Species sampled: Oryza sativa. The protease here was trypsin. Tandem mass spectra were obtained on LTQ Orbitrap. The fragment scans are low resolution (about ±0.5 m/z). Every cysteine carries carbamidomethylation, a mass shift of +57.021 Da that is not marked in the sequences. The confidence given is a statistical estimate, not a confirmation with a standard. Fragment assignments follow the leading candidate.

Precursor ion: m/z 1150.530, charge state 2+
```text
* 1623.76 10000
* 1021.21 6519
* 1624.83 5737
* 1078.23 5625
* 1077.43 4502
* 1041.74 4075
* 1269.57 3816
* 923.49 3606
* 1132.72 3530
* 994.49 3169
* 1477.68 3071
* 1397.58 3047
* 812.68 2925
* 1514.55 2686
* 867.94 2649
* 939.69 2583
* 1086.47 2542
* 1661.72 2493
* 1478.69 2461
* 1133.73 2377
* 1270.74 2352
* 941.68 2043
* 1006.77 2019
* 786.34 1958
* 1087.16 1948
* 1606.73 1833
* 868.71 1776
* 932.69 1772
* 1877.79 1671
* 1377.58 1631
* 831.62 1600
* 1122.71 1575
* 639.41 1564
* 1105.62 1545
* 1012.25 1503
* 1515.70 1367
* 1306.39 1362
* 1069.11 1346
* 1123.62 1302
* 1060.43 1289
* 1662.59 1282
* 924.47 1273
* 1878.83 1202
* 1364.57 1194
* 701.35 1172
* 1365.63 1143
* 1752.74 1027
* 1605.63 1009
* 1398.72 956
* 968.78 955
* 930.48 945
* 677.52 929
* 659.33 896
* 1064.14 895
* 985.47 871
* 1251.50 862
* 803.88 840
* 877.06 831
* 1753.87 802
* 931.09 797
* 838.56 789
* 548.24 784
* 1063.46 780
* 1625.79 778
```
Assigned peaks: y5 = 639.41 | y6 = 786.34 | y7 = 923.49 | y8 = 994.49 | y10 = 1269.57 | y11 = 1397.58 | y13 = 1623.76 | y14 = 1752.74 | y14++ = 877.06 | y15++ = 941.68 | y17++ = 1041.74 | b5 = 548.24 | b11 = 1306.39 | b12 = 1377.58 | b13 = 1514.55 | b14 = 1661.72 | b16 = 1877.79 | b17++ = 1021.21 | b18++ = 1077.43 | y13-NH3 = 1606.73 | b6-H2O = 659.33 | y7 isotope = 924.47 | y10 isotope = 1270.74 | y11 isotope = 1398.72 | b13 isotope = 1515.70 | y13 isotope = 1624.83 | b14 isotope = 1662.59 | y14 isotope = 1753.87 | b16 isotope = 1878.83
Matches:
1. SMAEEEPEKFQAHFSEYLK, 99%
Mods: none
Formula: C103H150N24O34S
Monoisotopic mass: 2299.0467 Da
Explained intensity: 56%
Backbone bonds with an ion: 13 of 18
Measured neutral mass: 2299.045 Da